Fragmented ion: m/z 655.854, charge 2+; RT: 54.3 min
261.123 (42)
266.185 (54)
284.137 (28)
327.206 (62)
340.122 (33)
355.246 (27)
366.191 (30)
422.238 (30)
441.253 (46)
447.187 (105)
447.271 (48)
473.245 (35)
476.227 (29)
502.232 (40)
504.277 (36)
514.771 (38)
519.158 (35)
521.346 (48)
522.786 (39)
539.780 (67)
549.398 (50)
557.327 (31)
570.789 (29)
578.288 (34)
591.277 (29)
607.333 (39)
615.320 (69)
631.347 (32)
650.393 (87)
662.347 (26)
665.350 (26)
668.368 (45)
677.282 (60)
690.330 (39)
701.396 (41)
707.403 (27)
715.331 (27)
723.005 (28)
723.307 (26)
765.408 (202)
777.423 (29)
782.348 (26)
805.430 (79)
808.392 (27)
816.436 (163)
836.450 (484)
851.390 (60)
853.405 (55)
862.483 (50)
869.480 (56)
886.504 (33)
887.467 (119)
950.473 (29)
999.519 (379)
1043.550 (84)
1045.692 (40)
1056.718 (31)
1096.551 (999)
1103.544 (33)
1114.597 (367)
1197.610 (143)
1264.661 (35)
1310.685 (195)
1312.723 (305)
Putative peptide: LTPYADEFKVK, probability 99%
Modifications: none; Calculated monoisotopic mass: 1309.6918 Da; Explained intensity: 46%; Bond coverage: 7 of 10; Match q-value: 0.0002; From protein: Apolipoprotein A-IV (APOA4, P06727); Protein positions: 201-211; Organism: Homo sapiens; Stretches of unproven order: F8-K11
Fragment ions: 521.35 [y4], 650.39 [y5], 765.41 [y6], 836.45 [y7], 999.52 [y8], 1096.55 [y9], 1197.61 [y10], 539.78 [y9-18^2+], 261.12 [internal-PY], 447.19 [internal-PYAD], 504.28 [internal-EFKV]

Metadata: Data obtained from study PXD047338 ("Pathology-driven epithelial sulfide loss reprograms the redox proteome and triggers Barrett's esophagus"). Sampled organism(s): Homo sapiens. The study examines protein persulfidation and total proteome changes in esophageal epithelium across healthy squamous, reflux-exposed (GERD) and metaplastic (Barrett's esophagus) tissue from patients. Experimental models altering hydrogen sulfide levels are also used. The sample: material: esophageal biopsy. Protease used: trypsin. For these measurements the instrument was timsTOF Pro 2.